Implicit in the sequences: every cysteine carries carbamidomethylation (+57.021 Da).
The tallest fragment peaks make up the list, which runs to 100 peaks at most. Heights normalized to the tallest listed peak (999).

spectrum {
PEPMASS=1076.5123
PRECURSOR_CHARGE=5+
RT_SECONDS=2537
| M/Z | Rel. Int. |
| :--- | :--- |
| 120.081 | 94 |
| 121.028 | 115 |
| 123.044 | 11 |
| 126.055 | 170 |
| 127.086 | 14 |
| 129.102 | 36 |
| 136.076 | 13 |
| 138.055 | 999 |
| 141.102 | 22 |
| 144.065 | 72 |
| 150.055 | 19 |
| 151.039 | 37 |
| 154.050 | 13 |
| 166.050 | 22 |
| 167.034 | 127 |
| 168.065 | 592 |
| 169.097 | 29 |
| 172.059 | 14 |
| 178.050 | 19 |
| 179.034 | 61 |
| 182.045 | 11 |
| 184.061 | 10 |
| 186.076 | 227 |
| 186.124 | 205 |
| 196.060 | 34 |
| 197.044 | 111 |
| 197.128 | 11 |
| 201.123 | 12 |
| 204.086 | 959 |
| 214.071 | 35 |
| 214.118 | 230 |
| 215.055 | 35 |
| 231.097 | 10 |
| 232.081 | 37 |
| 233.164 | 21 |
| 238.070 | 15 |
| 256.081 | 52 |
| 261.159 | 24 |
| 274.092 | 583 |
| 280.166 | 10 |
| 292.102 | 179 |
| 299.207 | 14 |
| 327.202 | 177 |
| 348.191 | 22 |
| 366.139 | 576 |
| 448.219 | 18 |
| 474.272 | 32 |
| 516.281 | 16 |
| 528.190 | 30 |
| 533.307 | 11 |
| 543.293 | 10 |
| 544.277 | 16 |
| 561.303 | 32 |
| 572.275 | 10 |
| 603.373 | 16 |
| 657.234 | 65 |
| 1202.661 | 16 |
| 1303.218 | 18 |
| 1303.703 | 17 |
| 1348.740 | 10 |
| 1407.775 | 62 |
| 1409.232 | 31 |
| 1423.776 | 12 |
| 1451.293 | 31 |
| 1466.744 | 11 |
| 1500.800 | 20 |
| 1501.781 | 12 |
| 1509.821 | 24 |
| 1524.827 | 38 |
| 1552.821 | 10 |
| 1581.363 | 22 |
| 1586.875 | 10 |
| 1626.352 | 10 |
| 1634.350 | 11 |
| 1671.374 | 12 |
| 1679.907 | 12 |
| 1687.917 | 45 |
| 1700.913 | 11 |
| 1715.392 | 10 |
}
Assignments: none made
Leading candidate: no reliable match

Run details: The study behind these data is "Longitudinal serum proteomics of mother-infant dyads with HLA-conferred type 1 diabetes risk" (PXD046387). The analysed material came from Homo sapiens. Sample conditions: material: serum; clinical group: HLA-conferred type 1 diabetes risk; time: time of delivery. For digestion, trypsin was used. Setup: Q Exactive HF, HCD.